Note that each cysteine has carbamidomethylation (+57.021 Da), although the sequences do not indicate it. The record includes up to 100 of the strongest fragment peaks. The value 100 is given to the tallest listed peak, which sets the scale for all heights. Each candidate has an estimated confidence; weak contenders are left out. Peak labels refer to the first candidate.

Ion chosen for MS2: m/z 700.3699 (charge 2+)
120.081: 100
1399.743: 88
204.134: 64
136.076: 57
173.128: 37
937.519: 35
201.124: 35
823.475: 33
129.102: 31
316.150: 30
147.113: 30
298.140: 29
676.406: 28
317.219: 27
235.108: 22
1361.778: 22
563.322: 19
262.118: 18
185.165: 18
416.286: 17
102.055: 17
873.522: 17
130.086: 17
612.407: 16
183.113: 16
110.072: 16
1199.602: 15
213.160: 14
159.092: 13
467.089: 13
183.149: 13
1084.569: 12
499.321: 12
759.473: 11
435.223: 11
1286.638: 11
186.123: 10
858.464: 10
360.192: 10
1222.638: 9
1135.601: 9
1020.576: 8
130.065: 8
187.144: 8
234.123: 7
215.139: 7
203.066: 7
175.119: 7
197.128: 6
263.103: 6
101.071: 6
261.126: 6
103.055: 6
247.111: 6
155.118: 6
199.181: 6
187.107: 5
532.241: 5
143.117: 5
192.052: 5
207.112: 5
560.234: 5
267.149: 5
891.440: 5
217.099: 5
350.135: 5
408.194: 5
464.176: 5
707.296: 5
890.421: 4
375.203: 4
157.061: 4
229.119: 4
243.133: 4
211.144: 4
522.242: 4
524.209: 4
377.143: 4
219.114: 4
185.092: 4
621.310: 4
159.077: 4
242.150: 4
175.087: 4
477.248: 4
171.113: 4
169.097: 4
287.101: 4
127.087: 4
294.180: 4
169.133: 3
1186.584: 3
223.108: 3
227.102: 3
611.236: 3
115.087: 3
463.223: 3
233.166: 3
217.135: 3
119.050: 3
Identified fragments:
ion	m/z
y1	147.113
y2	204.134
y3	317.219
y4	416.286
y5	563.322
y6	676.406
y7	823.475
y8	937.519
y10	1199.602
y11	1286.638
b2	201.124
b3	316.150
b4	463.223
y1-H2O	129.102
y1-NH3	130.086
y2-H2O	186.123
y2-NH3	187.107
y5-CH4SO	499.321
y6-CH4SO	612.407
y7-CH4SO	759.473
y8-CH4SO	873.522
y11-CH4SO	1222.638
b2-H2O	183.113
b3-H2O	298.140
b5-NH3	560.234
a2	173.128
a4	435.223
LG-CO internal	143.117
LG internal	171.113
VL-CO internal	185.165
SD internal	203.066
VL internal	213.160
M(ox)V-CO internal	219.114
FN-CO internal	234.123
DF-CO internal	235.108
M(ox)V internal	247.111
LM(ox) internal	261.126
FN internal	262.118
DF internal	263.103
SDF internal	350.135
LM(ox)V internal	360.192
NFL internal	375.203
DFN internal	377.143
FLM(ox) internal	408.194
SDFN internal	464.176
NFLM(ox) internal	522.242
imm(F)	120.081
Best candidate: LSDFNFLM(ox)VLGK, 99%
Precursor mass error: +2.5 ppm
Intensity explained: 64%
Backbone bonds with an ion: 11 of 11
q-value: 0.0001
Source protein: Protein kinase C beta type (prkcbb, Q7SY24)
Protein positions: 336-347
Stretches of unproven order: none

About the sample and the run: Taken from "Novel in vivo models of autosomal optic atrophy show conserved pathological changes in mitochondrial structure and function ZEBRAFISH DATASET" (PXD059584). The sample derives from Danio rerio. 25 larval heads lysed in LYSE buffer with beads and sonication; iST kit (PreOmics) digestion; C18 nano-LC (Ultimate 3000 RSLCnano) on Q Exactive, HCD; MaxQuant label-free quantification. Sample conditions: material: larval heads. Enzyme: trypsin. Note that the instrument was Q Exactive. Peaks come from MaxQuant's processed lists, in which most multiply charged fragments are given as 1+.